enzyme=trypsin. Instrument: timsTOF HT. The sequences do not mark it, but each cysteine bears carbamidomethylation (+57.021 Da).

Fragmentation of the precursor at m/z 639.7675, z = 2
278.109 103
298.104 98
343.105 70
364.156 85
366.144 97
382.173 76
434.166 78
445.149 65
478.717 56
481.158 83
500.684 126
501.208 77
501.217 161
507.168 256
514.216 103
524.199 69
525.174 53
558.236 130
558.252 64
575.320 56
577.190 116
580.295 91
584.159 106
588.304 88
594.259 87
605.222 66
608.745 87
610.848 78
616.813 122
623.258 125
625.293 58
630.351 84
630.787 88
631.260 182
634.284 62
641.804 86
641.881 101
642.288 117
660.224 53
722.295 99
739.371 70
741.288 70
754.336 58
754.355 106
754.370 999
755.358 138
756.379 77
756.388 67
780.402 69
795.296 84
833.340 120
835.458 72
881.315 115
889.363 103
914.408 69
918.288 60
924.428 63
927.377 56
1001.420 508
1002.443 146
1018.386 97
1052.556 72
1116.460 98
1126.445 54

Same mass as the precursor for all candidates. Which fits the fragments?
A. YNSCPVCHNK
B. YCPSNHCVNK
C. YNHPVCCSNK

A. Matched ions (b and y): 10 for A, 2 for B and 5 for C.

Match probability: 99%
Peak annotations: 754.370 (y6) | 1001.420 (y8) | 507.168 (b4-H2O) | 631.260 (precursor-NH3++) | 501.217 (y8++) | 558.236 (y9++) | 500.684 (b8-H2O++) | 881.315 (b7) | 278.109 (b2) | 1018.386 (b8) | 914.408 (y7) | 558.252 (y4) | 525.174 (b4)